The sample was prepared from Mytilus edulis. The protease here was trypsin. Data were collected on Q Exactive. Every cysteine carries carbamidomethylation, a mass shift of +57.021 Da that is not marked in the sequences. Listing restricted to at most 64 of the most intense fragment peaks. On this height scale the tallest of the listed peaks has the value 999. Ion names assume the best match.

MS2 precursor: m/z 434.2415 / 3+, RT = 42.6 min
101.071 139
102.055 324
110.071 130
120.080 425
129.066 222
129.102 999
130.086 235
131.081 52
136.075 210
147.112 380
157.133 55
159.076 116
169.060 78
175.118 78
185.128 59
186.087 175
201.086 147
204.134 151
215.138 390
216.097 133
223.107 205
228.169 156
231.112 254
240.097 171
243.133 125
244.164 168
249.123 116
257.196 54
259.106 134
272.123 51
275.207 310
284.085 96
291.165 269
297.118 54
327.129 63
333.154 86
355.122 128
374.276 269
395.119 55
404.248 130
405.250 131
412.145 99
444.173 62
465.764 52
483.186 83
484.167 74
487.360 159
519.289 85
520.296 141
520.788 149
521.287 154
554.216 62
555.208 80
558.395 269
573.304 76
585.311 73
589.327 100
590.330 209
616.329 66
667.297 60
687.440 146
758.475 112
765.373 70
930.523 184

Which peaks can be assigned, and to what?
Imm-Q 101.071, Imm-E 102.055, y1-H2O 129.102, y1-NH3 130.086, y1 147.112, a2 215.138, b2 243.133, y2-H2O 257.196, AEA internal 272.123, y2 275.207, y3 374.276, y9 2+ 465.764, y4 487.360, y10-H2O 2+ 520.788, y10-H2O 2+ iso1 521.287, y5 558.395, y11-H2O 2+ 585.311, y6 687.440, y7 758.475, y9 930.523

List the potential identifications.
IEQGDAEAIVKK
Posterior probability: 99%

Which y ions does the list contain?
y1, y2, y3, y4, y5, y6, y7 and y9.

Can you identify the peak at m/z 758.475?
That peak, m/z 758.475, is y7: the last 7 residues (AEAIVKK), charge 1+.

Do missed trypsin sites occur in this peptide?
It contains 1, located after K11.